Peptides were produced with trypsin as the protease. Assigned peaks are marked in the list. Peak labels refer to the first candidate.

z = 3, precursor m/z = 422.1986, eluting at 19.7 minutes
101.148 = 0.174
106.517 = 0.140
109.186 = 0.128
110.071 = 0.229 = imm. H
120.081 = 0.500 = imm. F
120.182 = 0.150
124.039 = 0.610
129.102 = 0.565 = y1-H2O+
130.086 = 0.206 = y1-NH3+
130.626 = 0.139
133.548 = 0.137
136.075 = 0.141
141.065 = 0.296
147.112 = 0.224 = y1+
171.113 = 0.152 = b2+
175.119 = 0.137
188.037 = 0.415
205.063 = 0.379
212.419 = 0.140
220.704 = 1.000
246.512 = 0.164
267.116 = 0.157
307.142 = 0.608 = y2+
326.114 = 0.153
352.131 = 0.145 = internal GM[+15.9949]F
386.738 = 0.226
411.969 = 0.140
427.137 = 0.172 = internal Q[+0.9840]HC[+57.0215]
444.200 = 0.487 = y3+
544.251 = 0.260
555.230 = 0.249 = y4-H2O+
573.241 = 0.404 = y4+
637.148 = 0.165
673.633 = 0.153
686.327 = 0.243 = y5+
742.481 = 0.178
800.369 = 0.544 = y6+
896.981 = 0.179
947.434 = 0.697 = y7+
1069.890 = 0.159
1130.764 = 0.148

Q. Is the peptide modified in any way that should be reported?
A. Yes, it is modified: oxidation on M3, deamidation on Q7 and carbamidomethylation on C9.

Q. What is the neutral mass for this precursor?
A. The m/z less the proton mass (1.00728), all multiplied by 3, is 1263.574 Da.

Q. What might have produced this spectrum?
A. LGM[+15.9949]FNIQ[+0.9840]HC[+57.0215]K - near certain, 99%

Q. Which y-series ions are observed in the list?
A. y1, y2, y3, y4, y5, y6 and y7.